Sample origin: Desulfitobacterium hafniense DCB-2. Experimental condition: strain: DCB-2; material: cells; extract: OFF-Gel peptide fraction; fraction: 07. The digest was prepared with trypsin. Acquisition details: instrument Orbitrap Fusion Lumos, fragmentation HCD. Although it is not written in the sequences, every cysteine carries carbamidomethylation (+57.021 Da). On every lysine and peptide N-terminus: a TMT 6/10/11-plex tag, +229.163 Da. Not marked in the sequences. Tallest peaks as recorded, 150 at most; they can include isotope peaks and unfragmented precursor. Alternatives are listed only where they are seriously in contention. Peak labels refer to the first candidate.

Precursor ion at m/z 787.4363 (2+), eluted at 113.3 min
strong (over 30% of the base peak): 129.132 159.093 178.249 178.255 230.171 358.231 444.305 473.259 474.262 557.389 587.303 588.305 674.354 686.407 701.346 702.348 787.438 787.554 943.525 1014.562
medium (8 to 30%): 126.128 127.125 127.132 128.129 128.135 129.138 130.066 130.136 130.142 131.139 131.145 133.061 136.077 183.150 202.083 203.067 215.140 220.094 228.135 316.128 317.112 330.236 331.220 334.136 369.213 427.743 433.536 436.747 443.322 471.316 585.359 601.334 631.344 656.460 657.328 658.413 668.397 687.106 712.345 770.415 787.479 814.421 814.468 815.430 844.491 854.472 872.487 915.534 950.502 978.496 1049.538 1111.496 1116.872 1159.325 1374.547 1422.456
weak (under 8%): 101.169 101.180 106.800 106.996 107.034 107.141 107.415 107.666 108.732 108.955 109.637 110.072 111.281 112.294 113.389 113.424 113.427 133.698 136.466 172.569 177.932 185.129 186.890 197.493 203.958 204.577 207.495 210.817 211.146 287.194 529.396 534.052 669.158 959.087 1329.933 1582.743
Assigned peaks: reporter ion 126.128 | reporter ion 127.125 | reporter ion 127.132 | reporter ion 128.129 | reporter ion 128.135 | reporter ion 129.132 | reporter ion 129.138 | reporter ion 130.136 | reporter ion 130.142 | reporter ion 131.139 | reporter ion 131.145 | y(1)+ 133.061 | Imm-W 159.093 | y(2)-H2O+ 202.083 | y(2)-NH3+ 203.067 | y(2)+ 220.094 | cleaved tag 230.171 | y(3)-H2O+ 316.128 | y(3)-NH3+ 317.112 | a(1)+ 330.236 | y(3)+ 334.136 | b(1)+ 358.231 | a(2)+ 443.322 | b(2)+ 471.316 | b(3)+ 585.359 | y(6)+ 631.344 | a(4)+ 658.413 | b(4)-H2O+ 668.397 | b(4)+ 686.407 | precursor++ 787.438 | a(5)+ 844.491 | b(5)-H2O+ 854.472 | b(5)+ 872.487 | a(6)+ 915.534 | b(6)+ 943.525 | b(7)+ 1014.562
Putative IDs:
1. QINTWAAILNSN, very strong
Monoisotopic mass: 1572.8463 Da; Precursor error: +7.5 ppm; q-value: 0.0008; Protein match: Oligopeptidase F (Dhaf_3050, B8G012); Measured neutral mass: 1572.858 Da; Stretches of unproven order: none